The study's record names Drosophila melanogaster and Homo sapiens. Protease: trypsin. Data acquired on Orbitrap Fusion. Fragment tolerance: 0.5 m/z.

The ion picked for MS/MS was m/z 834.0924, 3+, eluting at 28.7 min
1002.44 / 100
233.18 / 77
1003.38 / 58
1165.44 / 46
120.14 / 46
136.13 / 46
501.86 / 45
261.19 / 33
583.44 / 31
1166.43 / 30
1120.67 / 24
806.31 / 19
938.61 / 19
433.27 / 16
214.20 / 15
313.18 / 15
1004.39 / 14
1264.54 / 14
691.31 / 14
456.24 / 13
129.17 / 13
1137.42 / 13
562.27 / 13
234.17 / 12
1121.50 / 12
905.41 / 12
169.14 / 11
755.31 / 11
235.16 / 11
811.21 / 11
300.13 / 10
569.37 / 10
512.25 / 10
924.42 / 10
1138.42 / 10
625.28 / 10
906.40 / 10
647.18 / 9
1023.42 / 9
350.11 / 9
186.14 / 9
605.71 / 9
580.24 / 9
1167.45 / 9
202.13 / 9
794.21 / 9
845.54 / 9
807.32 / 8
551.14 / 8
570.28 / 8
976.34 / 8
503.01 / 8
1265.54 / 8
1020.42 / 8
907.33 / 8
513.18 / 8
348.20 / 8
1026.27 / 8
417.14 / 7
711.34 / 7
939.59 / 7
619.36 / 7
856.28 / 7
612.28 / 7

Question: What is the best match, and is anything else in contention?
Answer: LFSNYGEIVNVVYPVDEEGKTK (prob. 0.99)

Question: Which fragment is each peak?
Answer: {"y9+": 1002.44, "a2+": 233.18, "y9+ isotope": 1003.38, "y10+": 1165.44, "immonium F": 120.14, "immonium Y": 136.13, "y9++": 501.86, "b2+": 261.19, "y10++": 583.44, "y10+ isotope": 1166.43, "y20++": 1120.67, "y7+": 806.31, "y17++": 938.61, "y4+": 433.27, "y11+": 1264.54, "y6+": 691.31, "b10+": 1137.42, "y5+": 562.27, "y8+": 905.41, "b7+": 811.21, "b10++": 569.37, "b8+": 924.42, "b10+ isotope": 1138.42, "b5+": 625.28, "b9+": 1023.42, "b7-NH3+": 794.21, "y15++": 845.54, "y7+ isotope": 807.32, "y11+ isotope": 1265.54, "y18++": 1020.42, "b3+": 348.20}

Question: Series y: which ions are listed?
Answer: y4, y5, y6, y7, y8, y9, y10, y11, y15, y17, y18 and y20.

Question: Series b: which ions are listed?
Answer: b2, b3, b5, b7, b8, b9 and b10.